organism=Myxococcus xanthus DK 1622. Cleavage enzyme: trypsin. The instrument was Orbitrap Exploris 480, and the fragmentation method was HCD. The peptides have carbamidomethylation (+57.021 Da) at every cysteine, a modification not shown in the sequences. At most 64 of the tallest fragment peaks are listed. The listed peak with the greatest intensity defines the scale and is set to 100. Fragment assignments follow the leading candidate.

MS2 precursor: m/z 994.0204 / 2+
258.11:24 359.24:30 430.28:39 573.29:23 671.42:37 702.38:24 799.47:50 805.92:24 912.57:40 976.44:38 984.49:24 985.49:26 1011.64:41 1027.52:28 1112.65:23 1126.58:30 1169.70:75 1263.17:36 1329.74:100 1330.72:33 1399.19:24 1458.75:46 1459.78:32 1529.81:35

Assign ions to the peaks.
  359.24 y3
  430.28 y4
  671.42 y6
  799.47 y7
  912.57 y8
  1011.64 y9
  1169.70 y11
  1329.74 y12
  1458.75 y13
  1529.81 y14
  258.11 int(GAE)

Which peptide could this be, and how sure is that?
  ALESGAECGTVLQQLAAIR	99%

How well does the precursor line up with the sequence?
The error is +2.9 ppm relative to the theoretical m/z of 994.0175.

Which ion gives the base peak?
m/z 1329.74 corresponds to y12, i.e. the last 12 residues (CGTVLQQLAAIR), charge 1+.

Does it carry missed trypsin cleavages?
It has none.